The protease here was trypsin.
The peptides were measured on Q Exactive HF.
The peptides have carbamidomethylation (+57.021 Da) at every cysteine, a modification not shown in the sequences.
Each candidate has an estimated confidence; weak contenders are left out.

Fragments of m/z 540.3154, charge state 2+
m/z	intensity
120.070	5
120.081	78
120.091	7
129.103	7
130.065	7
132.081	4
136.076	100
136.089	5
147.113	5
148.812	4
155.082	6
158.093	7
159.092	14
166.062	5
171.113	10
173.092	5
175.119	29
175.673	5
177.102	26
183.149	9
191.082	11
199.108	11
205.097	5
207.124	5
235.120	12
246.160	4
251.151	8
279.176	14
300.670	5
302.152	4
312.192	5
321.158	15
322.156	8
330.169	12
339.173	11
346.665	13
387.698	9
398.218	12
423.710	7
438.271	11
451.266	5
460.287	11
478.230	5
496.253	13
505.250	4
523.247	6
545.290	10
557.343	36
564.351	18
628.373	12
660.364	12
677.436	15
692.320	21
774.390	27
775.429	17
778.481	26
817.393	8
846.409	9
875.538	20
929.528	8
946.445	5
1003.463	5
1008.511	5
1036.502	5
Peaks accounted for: immonium F at 120.08, immonium Y at 136.08, y1-NH3+ at 158.09, internal PT-CO at 171.11, y1+ at 175.12, a2+ at 177.10, internal PT at 199.11, b2+ at 205.10, b3+ at 302.15, internal PTL at 312.19, y2-NH3+ at 321.16, y7++ at 438.27, y3+ at 451.27, y4+ at 564.35, y5+ at 677.44, y6+ at 778.48, y7+ at 875.54
Peptide call: GFPTLLLYR
Reliability: 99%
Molecular formula: C53H82N12O12 | Calculated monoisotopic mass: 1078.6175 Da | Precursor error: -1.2 ppm | Bond coverage: 6 of 8 | Observed mass: 1078.616 Da
Another precursor seems to contribute: LHFFM(+15.99)PGFAPLTAR (3+), giving b2+ at 251.15, b3+ at 398.22, y4+ at 460.29, b4+ at 545.29, y5+ at 557.34, b5+ at 692.32, y9+ at 929.53